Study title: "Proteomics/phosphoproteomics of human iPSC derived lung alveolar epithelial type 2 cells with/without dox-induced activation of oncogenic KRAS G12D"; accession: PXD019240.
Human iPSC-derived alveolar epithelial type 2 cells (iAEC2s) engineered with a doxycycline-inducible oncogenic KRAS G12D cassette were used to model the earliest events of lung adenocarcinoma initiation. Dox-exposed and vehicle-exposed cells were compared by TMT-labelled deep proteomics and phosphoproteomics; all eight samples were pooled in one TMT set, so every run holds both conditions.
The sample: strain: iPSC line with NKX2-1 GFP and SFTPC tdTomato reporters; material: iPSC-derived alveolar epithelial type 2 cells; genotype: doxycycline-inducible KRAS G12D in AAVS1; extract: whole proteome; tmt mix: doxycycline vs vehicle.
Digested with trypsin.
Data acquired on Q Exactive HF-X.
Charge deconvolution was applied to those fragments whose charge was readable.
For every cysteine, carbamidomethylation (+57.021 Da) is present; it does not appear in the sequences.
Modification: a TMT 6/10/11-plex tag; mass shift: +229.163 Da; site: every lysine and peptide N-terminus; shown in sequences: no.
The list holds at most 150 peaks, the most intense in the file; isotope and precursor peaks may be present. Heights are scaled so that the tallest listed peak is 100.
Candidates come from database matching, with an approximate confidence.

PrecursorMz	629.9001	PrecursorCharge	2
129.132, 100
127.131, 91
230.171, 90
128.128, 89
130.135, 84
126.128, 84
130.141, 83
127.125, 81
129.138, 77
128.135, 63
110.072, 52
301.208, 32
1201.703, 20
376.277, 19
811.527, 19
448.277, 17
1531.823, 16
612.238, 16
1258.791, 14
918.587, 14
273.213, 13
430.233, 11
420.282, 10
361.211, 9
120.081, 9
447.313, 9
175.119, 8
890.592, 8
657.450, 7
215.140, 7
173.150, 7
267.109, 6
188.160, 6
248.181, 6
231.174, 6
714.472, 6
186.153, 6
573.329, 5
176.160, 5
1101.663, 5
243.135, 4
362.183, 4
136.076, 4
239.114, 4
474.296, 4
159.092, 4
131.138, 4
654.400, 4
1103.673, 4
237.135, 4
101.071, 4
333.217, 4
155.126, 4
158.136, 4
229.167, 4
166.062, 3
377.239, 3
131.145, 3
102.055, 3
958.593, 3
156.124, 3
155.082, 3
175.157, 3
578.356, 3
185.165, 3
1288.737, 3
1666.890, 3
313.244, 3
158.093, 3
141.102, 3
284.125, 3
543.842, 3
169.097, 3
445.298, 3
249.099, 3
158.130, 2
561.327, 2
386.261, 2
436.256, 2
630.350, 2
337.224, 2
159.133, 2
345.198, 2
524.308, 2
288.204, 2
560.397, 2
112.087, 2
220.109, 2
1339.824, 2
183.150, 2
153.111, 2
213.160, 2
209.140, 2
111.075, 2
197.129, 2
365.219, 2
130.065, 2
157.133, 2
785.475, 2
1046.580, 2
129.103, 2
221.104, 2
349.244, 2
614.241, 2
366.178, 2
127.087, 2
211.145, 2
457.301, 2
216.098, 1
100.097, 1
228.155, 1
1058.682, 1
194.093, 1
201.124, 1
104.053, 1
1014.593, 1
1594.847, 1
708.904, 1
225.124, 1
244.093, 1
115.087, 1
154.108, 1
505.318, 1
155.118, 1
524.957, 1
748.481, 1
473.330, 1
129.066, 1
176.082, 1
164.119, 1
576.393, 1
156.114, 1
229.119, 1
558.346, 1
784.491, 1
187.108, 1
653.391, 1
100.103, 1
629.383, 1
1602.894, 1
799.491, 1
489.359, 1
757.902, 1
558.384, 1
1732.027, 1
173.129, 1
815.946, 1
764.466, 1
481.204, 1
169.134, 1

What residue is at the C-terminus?
Lysine, i.e. K.

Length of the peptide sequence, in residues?
8 amino acid residues.

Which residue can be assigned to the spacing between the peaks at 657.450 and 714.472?
A residue mass of 57.021, that of glycine (G), matches the observed gap of 57.022.

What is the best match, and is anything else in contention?
- AFPGPLAK	0.99

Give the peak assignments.
129.132 reporter, 127.131 reporter, 230.171 whole tag, 128.128 reporter, 130.135 reporter, 126.128 reporter, 130.141 reporter, 127.125 reporter, 129.138 reporter, 128.135 reporter, 301.208 b1, 376.277 y1, 811.527 y6, 448.277 b2, 1258.791 precursor, 273.213 a1, 420.282 a2, 120.081 immonium F, 447.313 y2, 657.450 y4, 231.174 whole tag 13C, 714.472 y5, 131.138 reporter, 131.145 reporter, 958.593 y7, 436.256 int(PGPLA), 560.397 y3, 365.219 int(PGPL)